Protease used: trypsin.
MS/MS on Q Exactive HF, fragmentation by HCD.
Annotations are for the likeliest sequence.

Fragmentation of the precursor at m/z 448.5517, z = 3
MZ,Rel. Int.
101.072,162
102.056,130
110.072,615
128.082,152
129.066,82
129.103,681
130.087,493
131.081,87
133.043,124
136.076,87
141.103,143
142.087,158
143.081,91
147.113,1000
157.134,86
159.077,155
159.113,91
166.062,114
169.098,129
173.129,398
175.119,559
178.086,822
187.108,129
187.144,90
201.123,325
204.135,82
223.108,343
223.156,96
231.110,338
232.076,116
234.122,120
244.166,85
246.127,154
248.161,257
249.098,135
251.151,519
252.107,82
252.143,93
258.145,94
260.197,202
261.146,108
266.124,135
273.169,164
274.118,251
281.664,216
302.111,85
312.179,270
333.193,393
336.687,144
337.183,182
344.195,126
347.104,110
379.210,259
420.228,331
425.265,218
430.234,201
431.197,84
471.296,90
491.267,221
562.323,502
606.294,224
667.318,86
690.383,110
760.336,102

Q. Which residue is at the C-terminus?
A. Lysine (K).

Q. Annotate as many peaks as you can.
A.
147.113  y1
260.197  y2
420.228  y3
491.267  y4
606.294  y5
251.151  b2
379.210  b3
129.103  y1-H2O
130.087  y1-NH3
760.336  y7-NH3
431.197  y8-NH3^2
223.156  a2
347.104  internal DAC[Carbamidomethyl]
101.072  Q immonium
110.072  H immonium
133.043  C(cam) immonium

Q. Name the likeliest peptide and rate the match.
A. LHQSTGNDAC[Carbamidomethyl]IK, 99%